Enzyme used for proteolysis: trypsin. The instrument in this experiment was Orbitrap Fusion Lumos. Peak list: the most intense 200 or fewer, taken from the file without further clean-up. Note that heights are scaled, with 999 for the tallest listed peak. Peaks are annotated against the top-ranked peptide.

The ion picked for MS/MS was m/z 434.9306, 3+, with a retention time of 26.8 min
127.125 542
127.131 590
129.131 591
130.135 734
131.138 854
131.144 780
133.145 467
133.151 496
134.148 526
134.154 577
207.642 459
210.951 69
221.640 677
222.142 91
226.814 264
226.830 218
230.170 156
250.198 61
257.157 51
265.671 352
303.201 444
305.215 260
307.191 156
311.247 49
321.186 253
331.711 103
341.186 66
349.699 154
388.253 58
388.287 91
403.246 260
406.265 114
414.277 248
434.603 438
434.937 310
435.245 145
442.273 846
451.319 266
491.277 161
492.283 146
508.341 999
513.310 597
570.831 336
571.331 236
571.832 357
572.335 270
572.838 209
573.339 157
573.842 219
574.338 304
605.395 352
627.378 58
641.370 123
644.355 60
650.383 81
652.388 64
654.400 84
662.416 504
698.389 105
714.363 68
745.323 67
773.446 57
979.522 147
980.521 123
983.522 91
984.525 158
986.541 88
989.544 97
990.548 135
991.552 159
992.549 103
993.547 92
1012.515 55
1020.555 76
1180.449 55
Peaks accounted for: 508.341 is y2+; 131.138 is tag reporter; 442.273 is b1+; 131.144 is tag reporter; 130.135 is tag reporter; 221.640 is b1++; 513.310 is b2+; 129.131 is tag reporter; 127.131 is tag reporter; 134.154 is tag reporter; 127.125 is tag reporter; 134.148 is tag reporter; 662.416 is y4+; 133.151 is tag reporter; 133.145 is tag reporter; 303.201 is y3++; 605.395 is y3+; 451.319 is y1+; 305.215 is cleaved tag; 321.186 is b3++; 414.277 is a1+; 349.699 is b4++; 641.370 is b3+; 698.389 is b4+; 331.711 is y4++; 222.142 is b1++ M+1; 341.186 is b4-NH3++; 773.446 is y5-NH3+; 257.157 is b2++
Peptide call: [TMTpro]-HAQGPGK[TMTpro]
ID confidence: 98%
Elemental formula: C45[13C]14H97N13[15N]4O15
Theoretical neutral mass: 1301.7701 Da
Backbone bonds with an ion: 6 of 6
Observed mass: 1301.770 Da
Cleavage: one end was not made by the enzyme